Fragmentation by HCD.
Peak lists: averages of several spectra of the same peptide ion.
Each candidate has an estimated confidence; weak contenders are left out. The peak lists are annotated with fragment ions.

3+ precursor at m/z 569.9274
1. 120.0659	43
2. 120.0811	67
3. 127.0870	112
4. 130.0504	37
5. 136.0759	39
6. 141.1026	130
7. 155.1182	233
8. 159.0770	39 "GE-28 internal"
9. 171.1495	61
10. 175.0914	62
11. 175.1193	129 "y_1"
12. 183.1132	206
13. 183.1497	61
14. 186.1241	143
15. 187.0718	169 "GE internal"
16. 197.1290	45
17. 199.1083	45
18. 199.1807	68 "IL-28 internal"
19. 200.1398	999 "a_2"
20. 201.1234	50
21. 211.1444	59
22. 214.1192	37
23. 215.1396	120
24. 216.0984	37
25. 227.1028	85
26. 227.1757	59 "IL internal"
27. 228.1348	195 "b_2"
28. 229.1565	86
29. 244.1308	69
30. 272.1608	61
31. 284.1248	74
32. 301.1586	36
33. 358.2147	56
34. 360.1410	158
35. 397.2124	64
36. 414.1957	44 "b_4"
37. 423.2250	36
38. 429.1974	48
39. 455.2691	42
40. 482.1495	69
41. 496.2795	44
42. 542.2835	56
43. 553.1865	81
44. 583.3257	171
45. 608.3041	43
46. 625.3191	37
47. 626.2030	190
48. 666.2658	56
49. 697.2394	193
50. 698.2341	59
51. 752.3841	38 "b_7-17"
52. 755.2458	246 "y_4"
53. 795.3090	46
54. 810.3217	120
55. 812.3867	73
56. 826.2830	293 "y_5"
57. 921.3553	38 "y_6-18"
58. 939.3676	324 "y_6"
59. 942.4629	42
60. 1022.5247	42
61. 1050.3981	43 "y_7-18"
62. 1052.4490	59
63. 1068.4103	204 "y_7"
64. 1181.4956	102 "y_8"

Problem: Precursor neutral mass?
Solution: The neutral mass is 1706.760 Da, from (m/z − 1.00728) × 3.

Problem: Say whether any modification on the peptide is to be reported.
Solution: Yes - glutathionylation on C11.

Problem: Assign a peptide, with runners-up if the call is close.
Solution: NIGEILELAGC[Glutathione]DR (prob. 0.99)

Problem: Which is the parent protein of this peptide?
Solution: Transaldolase B (talB, P0A870), residues 229 to 241.

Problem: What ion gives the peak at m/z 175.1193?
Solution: The m/z 175.1193 peak is y_1, meaning the last residue (R), charge 1+.

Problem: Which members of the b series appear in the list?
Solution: b2 and b4.